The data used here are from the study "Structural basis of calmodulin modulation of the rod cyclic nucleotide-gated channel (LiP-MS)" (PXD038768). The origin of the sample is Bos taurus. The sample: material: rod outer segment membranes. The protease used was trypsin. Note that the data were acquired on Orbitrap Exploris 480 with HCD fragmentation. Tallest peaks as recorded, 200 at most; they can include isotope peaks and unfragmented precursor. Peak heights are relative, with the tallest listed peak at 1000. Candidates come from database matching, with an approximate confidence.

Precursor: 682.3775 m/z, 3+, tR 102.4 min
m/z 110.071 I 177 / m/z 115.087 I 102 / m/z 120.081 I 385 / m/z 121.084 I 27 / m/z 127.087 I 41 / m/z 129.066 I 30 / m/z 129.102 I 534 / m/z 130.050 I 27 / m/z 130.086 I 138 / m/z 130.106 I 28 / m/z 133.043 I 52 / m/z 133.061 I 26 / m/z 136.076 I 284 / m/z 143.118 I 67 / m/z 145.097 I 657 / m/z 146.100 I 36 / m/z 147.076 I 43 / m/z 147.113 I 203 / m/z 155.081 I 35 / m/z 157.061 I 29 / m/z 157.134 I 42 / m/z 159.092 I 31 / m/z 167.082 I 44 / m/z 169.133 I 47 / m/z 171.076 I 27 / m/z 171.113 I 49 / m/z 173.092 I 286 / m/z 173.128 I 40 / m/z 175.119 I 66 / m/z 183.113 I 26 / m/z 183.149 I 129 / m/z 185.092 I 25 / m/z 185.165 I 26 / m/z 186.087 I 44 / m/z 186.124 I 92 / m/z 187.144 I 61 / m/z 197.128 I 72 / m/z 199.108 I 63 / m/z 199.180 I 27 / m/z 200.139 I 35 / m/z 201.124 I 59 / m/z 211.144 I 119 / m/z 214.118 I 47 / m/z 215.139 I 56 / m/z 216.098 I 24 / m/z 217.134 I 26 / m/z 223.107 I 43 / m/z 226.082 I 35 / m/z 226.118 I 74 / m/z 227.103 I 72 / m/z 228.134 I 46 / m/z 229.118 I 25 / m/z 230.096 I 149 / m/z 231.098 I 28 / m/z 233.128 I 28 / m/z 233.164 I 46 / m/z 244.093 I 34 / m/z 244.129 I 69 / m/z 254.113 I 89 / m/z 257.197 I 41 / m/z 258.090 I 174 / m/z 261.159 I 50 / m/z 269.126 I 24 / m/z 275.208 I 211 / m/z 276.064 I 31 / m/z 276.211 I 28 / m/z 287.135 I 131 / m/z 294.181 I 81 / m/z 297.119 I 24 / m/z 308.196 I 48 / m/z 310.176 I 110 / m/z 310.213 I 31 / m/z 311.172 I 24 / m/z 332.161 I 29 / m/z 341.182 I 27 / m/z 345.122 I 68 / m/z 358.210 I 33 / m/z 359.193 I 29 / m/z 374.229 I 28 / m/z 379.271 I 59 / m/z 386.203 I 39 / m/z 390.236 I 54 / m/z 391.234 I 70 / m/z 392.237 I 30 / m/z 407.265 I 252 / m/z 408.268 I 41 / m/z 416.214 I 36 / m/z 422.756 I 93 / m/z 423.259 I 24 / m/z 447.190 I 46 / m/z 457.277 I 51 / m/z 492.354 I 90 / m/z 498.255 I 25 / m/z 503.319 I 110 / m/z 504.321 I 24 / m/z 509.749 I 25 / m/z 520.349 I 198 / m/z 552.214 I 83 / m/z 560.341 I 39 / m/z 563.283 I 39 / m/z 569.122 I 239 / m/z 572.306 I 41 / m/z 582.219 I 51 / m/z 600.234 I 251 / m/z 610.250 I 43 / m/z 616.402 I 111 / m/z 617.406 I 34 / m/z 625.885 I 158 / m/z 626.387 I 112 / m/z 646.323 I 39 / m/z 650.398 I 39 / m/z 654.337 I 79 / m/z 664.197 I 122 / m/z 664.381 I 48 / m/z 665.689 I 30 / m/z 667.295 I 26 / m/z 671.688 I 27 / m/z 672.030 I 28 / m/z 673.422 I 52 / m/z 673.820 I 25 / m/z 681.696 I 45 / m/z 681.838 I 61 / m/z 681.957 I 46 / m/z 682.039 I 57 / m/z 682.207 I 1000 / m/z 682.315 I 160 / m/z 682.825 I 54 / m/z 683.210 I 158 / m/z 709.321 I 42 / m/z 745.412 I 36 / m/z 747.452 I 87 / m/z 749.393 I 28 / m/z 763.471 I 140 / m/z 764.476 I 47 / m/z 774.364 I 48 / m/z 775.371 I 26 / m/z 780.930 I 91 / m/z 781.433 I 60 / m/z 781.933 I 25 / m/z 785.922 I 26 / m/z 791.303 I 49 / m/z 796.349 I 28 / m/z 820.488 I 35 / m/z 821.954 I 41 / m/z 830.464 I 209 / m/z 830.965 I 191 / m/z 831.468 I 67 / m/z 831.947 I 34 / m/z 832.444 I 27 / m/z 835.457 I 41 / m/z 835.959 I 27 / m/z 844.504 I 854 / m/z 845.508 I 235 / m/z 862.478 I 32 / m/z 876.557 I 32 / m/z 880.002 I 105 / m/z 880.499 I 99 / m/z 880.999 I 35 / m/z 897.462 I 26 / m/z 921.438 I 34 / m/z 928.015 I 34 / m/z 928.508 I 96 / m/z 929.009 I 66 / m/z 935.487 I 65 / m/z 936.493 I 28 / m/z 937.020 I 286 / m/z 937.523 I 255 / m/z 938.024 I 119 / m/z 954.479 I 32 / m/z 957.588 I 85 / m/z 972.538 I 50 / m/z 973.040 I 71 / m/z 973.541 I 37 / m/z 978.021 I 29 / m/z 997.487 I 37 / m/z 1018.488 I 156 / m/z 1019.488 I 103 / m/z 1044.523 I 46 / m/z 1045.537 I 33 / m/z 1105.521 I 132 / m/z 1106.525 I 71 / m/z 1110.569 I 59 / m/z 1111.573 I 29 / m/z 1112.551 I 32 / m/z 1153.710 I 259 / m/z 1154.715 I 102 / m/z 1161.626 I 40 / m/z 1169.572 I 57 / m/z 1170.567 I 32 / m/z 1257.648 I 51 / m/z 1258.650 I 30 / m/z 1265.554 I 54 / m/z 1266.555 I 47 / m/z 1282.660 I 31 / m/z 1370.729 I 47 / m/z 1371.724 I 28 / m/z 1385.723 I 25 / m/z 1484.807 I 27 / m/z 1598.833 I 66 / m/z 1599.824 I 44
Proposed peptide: TANVVAH[Carbamidomethyl]GFTNLFILDKK
Chance of being right: 65%
Other contenders: another sequence or form (35%)
Assignments: 145.097 = a2; 129.102 = y1-H2O; 120.081 = imm(F); 173.092 = b2; 937.020 = y16²⁺; 937.523 = y16²⁺ 13C; 275.208 = y2; 830.464 = y14²⁺; 147.113 = y1; 830.965 = y14²⁺ 13C; 110.071 = imm(H); 763.471 = y6; 130.086 = y1-NH3; 287.135 = b3; 938.024 = y16²⁺ 13C2; 616.402 = y5; 503.319 = y4; 880.002 = y15²⁺; 880.499 = y15²⁺ 13C; 928.508 = y16-NH3²⁺; 780.930 = y13²⁺; 973.040 = y17²⁺ 13C; 831.468 = y14²⁺ 13C2; 929.009 = y16-NH3²⁺ 13C; 781.433 = y13²⁺ 13C; 1169.572 = b11; 390.236 = y3; 972.538 = y17²⁺; 764.476 = y6 13C; 257.197 = y2-H2O; 821.954 = y14-NH3²⁺; 386.203 = b4; 973.541 = y17²⁺ 13C2; 146.100 = a2 13C; 745.412 = y12²⁺; 155.081 = b2-H2O; 880.999 = y15²⁺ 13C2; 617.406 = y5 13C; 928.015 = y16-H2O²⁺; 358.210 = a4; 954.479 = b9; 1170.567 = b11 13C; 876.557 = y7; 1282.660 = b12; 130.106 = y1-H2O 13C; 276.211 = y2 13C; 121.084 = imm(F) 13C; 781.933 = y13²⁺ 13C2; 269.126 = b3-H2O; 504.321 = y4 13C